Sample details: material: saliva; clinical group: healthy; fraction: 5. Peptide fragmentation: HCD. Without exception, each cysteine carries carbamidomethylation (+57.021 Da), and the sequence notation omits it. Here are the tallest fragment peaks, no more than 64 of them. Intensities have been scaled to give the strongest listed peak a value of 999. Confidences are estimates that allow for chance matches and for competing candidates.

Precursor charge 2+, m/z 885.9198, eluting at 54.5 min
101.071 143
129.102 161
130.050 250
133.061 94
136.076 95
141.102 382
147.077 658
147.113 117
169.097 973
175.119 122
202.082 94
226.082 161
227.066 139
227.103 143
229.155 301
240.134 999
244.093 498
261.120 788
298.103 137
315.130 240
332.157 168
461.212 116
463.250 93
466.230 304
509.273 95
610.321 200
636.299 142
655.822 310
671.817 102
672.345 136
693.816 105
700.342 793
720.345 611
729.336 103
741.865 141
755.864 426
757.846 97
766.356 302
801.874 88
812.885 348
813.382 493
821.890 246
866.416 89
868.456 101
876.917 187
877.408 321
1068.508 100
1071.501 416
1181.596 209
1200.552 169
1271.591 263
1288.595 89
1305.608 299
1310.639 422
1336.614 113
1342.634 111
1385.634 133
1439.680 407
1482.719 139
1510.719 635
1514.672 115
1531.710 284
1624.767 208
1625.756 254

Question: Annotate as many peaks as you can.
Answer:
147.077: y1 +Q
261.120: y2 +N
332.157: y3 +A
1071.501: y10
1305.608: y12 +PH
1531.710: y14 +PE
766.356: y14++
801.874: y15++ +A
169.097: b2 +PA
240.134: b3 +A
466.230: b5 +PE
700.342: b7 +PH
1068.508: b11
1181.596: b12 +L
1310.639: b13 +E
655.822: b13++
1439.680: b14 +Q(deam)
720.345: b14++
1510.719: b15 +A
755.864: b15++
1624.767: b16 +N
812.885: b16++
130.050: y1-NH3
244.093: y2-NH3
315.130: y3-NH3
1514.672: y14-NH3
757.846: y14-NH3++
866.416: b9-H2O
141.102: a2
672.345: a7
1482.719: a15
876.917: parent-H2O++
877.408: parent-NH3++
227.103: int(PE)
461.212: int(PEPH)
101.071: imm(Q)
813.382: b16++ M+1
1625.756: b16 M+1

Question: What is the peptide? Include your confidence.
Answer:
- PAAPEPHPSPSLEQ(deam)ANQ, probability 0.99